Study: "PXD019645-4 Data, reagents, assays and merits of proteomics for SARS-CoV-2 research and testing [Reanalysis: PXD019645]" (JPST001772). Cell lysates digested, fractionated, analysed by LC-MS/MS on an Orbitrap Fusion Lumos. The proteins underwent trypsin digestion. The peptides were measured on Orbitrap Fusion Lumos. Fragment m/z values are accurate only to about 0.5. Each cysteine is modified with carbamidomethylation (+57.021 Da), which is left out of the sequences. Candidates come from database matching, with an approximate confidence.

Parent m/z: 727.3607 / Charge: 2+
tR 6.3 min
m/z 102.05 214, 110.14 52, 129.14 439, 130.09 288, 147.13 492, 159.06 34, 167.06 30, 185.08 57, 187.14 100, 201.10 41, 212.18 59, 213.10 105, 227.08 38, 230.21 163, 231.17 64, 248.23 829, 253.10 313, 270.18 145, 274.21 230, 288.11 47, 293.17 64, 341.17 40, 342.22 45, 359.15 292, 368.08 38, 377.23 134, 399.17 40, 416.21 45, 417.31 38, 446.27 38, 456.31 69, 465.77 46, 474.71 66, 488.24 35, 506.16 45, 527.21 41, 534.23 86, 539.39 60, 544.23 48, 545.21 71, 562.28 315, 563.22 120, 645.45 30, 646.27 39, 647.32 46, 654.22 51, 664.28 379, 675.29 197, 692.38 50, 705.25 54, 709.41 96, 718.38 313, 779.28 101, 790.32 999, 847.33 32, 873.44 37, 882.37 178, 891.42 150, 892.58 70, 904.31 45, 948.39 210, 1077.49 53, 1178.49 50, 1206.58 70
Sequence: LRYEIDTGEETK
Estimated probability: 0.99
Next best: none
Modified residues: none | Calculated monoisotopic mass: 1452.7096 Da | Explained intensity: 70% | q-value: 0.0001 | Precursor neutral mass: 1452.707 Da
Assignments:
y1-18 129.14
y1 147.13
y2-18 230.21
y2 248.23
b2-17 253.10
b2 270.18
y3-18 359.15
y3 377.23
b3-17 416.21
y4-18 488.24
y4 506.16
a4 534.23
b4-18 544.23
b4 562.28
y5 563.22
y6-18 646.27
y6 664.28
b5 675.29
parent-18^2+ 718.38
y7 779.28
b6 790.32
b7-18 873.44
b7 891.42
b7 isotope 892.58
b8 948.39
b9 1077.49
a10 1178.49
b10 1206.58